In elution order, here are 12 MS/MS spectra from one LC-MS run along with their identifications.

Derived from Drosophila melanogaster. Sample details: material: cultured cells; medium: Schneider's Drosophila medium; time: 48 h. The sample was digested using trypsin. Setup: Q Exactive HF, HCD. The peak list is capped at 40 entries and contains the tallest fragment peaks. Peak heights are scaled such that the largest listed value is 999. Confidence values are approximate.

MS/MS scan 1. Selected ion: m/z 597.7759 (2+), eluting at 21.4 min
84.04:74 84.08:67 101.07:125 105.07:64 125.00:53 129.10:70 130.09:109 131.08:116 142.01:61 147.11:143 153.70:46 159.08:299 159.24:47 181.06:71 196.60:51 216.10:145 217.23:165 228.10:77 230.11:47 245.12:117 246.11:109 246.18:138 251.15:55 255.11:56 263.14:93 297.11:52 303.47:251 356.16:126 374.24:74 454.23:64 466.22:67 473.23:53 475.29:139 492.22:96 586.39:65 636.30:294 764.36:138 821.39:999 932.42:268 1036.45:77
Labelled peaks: 147.11 = y1+ +K, 246.18 = y2+ +V, 374.24 = y3+ +Q, 475.29 = y4+ +T, 636.30 = y5+ +C[+58.0055], 764.36 = y6+ +Q, 821.39 = y7+ +G, 1036.45 = y9+ +SQ, 159.08 = b2+ +TG, 246.11 = b3+ +S, 129.10 = y1-H2O+, 130.09 = y1-NH3+, 932.42 = y8-NH3+, 466.22 = y8-H2O++, 228.10 = b3-H2O+, 356.16 = b4-H2O+, 131.08 = a2+, 216.10 = int SQ, 230.11 = int TQ, 84.04 = immonium Q-NH3, 84.08 = immonium K-NH3, 101.07 = immonium Q
Peptide call: TGSQGQC[+58.0055]TQVK
Chance of being right: 0.90
Other candidates: n/a

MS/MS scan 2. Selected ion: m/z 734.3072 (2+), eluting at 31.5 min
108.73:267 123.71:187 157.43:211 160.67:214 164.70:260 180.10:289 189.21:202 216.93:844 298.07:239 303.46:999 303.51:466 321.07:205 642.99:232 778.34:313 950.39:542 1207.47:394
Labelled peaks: 778.34 = y6+, 950.39 = y8+ +GD, 1207.47 = b10+
Peptide call: LM[Oxidation]EQGDWDESNK
Chance of being right: 0.90
Other candidates: n/a

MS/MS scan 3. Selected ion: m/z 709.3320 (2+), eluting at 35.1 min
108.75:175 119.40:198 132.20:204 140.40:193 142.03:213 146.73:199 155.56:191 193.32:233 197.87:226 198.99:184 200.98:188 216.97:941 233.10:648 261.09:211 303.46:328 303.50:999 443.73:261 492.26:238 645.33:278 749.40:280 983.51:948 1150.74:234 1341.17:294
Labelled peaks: 749.40 = y6+, 443.73 = y7++ +H, 983.51 = y8+ +P, 492.26 = y8++, 261.09 = b2+ +C[+58.0055]V, 233.10 = a2+
Peptide call: C[+58.0055]VSSPHFQVAER
Chance of being right: 0.90
Other candidates: n/a

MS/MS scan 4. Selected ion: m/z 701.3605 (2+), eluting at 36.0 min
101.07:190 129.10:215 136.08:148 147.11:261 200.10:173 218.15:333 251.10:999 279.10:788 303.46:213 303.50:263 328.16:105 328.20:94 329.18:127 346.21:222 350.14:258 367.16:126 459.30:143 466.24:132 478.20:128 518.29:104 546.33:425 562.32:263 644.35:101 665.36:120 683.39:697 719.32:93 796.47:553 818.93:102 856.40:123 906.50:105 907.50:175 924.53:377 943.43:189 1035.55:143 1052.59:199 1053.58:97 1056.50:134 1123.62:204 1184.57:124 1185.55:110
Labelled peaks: 147.11 = y1+ +K, 218.15 = y2+ +A, 346.21 = y3+ +Q, 459.30 = y4+ +I, 546.33 = y5+ +S, 683.39 = y6+ +H, 796.47 = y7+ +L, 924.53 = y8+ +Q, 1052.59 = y9+ +Q, 1123.62 = y10+ +A, 562.32 = y10++, 279.10 = b2+ +DY, 350.14 = b3+ +A, 478.20 = b4+ +Q, 856.40 = b7+ +QLH, 943.43 = b8+ +S, 1056.50 = b9+ +I, 1184.57 = b10+ +Q, 129.10 = y1-H2O+, 328.20 = y3-H2O+, 329.18 = y3-NH3+, 907.50 = y8-NH3+, 1035.55 = y9-NH3+, 518.29 = y9-NH3++, 251.10 = a2+, 200.10 = int AQ, 328.16 = int AQQ, 466.24 = int QLHS, 101.07 = immonium Q, 136.08 = immonium Y
Peptide call: DYAQQLHSIQAK
Chance of being right: 0.99
Other candidates: n/a

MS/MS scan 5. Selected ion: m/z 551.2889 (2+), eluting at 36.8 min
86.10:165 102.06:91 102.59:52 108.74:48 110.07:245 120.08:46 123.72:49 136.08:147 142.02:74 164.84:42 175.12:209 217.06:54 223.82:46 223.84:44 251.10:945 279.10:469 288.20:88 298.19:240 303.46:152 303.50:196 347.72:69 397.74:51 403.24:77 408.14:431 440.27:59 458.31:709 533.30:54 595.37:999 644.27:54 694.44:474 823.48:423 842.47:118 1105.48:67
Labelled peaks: 175.12 = y1+ +R, 288.20 = y2+ +I, 458.31 = y4+ +GI, 595.37 = y5+ +H, 298.19 = y5++, 694.44 = y6+ +V, 347.72 = y6++, 823.48 = y7+ +E, 279.10 = b2+ +DY, 408.14 = b3+ +E, 644.27 = b5+ +VH, 403.24 = y7-H2O++, 251.10 = a2+, 86.10 = immonium L/I, 102.06 = immonium E, 110.07 = immonium H, 136.08 = immonium Y
Peptide call: DYEVHGIIR
Chance of being right: 0.99
Other candidates: n/a

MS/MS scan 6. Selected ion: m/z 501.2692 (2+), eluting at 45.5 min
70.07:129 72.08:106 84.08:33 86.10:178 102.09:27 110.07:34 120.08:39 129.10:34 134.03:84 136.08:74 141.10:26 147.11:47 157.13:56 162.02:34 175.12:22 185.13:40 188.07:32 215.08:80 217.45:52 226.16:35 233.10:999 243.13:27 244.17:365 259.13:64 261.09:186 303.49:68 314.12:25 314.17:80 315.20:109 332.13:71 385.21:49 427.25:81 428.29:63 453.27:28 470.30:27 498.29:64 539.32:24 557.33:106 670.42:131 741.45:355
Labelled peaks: 147.11 = y1+ +K, 244.17 = y2+ +P, 315.20 = y3+ +A, 428.29 = y4+ +L, 557.33 = y5+ +E, 670.42 = y6+ +L, 741.45 = y7+ +A, 261.09 = b2+ +C[+58.0055]V, 332.13 = b3+ +A, 129.10 = y1-H2O+, 226.16 = y2-H2O+, 539.32 = y5-H2O+, 314.12 = b3-H2O+, 134.03 = a1+, 233.10 = a2+, 157.13 = int AL-CO, 185.13 = int AL, 243.13 = int LE, 314.17 = int ALE, 427.25 = int ALEL, 70.07 = immonium P, 72.08 = immonium V, 84.08 = immonium K-NH3, 86.10 = immonium L/I
Peptide call: C[+58.0055]VALELAPK
Chance of being right: 0.90
Other candidates: n/a

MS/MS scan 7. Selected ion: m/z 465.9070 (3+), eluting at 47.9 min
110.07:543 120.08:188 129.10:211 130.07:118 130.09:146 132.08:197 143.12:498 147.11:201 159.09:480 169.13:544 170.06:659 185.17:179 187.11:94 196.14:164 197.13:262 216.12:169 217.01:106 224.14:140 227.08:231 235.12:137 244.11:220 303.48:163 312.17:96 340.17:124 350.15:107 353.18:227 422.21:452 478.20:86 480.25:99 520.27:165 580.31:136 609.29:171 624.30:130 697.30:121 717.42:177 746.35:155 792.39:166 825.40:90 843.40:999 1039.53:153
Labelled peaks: 147.11 = y1+ +K, 480.25 = y4+ +GFE, 609.29 = y5+ +E, 746.35 = y6+ +H, 843.40 = y7+ +P, 422.21 = y7++, 1039.53 = y9+ +PV, 520.27 = y9++, 244.11 = b2+ +WG, 129.10 = y1-H2O+, 130.09 = y1-NH3+, 825.40 = y7-H2O+, 169.13 = int PV-CO, 197.13 = int PV, 235.12 = int PH, 697.30 = int PHEGFE, 110.07 = immonium H, 120.08 = immonium F, 159.09 = immonium W
Peptide call: WGIPVPHEGFEK
Chance of being right: 0.99
Other candidates: n/a

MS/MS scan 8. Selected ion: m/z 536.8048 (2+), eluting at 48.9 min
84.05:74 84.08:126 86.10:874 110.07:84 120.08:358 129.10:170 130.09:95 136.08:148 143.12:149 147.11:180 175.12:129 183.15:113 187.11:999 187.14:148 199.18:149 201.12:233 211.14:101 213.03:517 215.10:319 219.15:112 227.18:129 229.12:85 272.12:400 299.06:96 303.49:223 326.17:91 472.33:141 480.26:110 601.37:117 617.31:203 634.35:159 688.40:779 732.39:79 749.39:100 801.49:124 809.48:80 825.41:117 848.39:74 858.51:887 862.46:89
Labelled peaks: 175.12 = y1+ +R, 472.33 = y4+ +AII, 601.37 = y5+ +E, 688.40 = y6+ +S, 801.49 = y7+ +L, 858.51 = y8+ +G, 215.10 = b2+ +DV, 272.12 = b3+ +G, 187.11 = a2+, 199.18 = int II-CO, 201.12 = int LS, 227.18 = int II, 84.05 = immonium E-H2O, 86.10 = immonium L/I
Peptide call: DVGLSEAIIR
Chance of being right: 0.99
Other candidates: n/a

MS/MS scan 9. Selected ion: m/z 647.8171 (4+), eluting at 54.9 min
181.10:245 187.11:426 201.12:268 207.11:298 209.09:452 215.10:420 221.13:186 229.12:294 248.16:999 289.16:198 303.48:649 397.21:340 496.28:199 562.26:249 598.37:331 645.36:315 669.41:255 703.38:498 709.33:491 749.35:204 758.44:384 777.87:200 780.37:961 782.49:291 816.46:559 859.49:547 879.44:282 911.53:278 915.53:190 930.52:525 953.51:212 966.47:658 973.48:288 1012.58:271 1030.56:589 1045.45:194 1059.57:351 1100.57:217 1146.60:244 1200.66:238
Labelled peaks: 248.16 = y2+ +TK, 703.38 = y6+, 816.46 = y7+ +L, 915.53 = y8+ +V, 1030.56 = y9+ +D, 1200.66 = y11+ +GI, 209.09 = b2-H2O+
Peptide call: EPVEQNC[+58.0055]HFVFGIDVLSRPDTK
Chance of being right: 0.90
Other candidates: n/a
Probably mixed in: FSEATLDEIIR [z=2] - 645.36 = y5+, 758.44 = y6+, 859.49 = y7+, 930.52 = y8+, 1059.57 = y9+, 1146.60 = y10+

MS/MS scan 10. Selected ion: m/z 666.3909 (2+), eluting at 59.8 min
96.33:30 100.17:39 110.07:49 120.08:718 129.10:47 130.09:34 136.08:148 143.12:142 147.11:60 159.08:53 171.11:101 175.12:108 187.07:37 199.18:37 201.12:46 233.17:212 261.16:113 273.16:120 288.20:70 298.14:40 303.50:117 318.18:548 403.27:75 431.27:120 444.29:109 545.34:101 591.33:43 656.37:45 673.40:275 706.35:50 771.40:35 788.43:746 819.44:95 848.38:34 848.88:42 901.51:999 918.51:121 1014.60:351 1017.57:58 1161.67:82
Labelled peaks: 175.12 = y1+ +R, 288.20 = y2+ +L, 444.29 = y4+ +GV, 545.34 = y5+ +T, 673.40 = y6+ +Q, 788.43 = y7+ +D, 901.51 = y8+ +I, 1014.60 = y9+ +I, 1161.67 = y10+ +F, 171.11 = b2+ +GL, 318.18 = b3+ +F, 431.27 = b4+ +I, 656.37 = y6-NH3+, 771.40 = y7-NH3+, 143.12 = a2+, 403.27 = a4+, 159.08 = int TG, 233.17 = int LF-CO, 261.16 = int LF, 120.08 = immonium F
Peptide call: GLFIIDQTGVLR
Chance of being right: 0.99
Other candidates: n/a

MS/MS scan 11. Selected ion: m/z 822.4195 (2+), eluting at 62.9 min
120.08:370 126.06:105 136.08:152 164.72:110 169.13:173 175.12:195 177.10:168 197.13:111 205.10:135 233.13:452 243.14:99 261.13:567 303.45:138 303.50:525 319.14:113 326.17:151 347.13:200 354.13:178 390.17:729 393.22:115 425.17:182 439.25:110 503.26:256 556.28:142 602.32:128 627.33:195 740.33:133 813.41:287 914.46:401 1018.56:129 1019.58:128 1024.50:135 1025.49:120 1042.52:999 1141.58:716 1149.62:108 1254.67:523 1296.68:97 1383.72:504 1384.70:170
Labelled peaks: 175.12 = y1+ +R, 393.22 = y3+ +AF, 556.28 = y4+ +Y, 627.33 = y5+ +A, 813.41 = y6+ +W, 914.46 = y7+ +T, 1042.52 = y8+ +Q, 1141.58 = y9+ +V, 1254.67 = y10+ +L, 1383.72 = y11+ +E, 261.13 = b2+ +M[Oxidation]L, 390.17 = b3+ +E, 503.26 = b4+ +L, 602.32 = b5+ +V, 1024.50 = y8-H2O+, 1025.49 = y8-NH3+, 197.13 = b2-CH4SO+, 326.17 = b3-CH4SO+, 439.25 = b4-CH4SO+, 233.13 = a2+, 243.14 = int LE, 120.08 = immonium F, 136.08 = immonium Y
Peptide call: M[Oxidation]LELVQTWAYAFR
Chance of being right: 0.99
Other candidates: n/a

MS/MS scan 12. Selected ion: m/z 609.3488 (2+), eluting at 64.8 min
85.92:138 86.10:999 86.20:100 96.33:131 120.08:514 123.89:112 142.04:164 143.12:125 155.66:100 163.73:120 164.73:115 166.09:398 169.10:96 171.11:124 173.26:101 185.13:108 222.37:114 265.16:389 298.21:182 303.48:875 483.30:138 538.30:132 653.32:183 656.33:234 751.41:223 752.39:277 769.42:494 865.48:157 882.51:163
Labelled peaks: 166.09 = y1+ +F, 265.16 = y2+ +V, 656.33 = b7+, 769.42 = b8+ +L, 882.51 = b9+ +L, 751.41 = b8-H2O+, 752.39 = b8-NH3+, 865.48 = b9-NH3+, 143.12 = int AV-CO, 171.11 = int AV, 185.13 = int AL, 298.21 = int ALL, 86.10 = immonium L/I, 120.08 = immonium F
Peptide call: VNSVGQALLAVF
Chance of being right: 0.90
Other candidates: n/a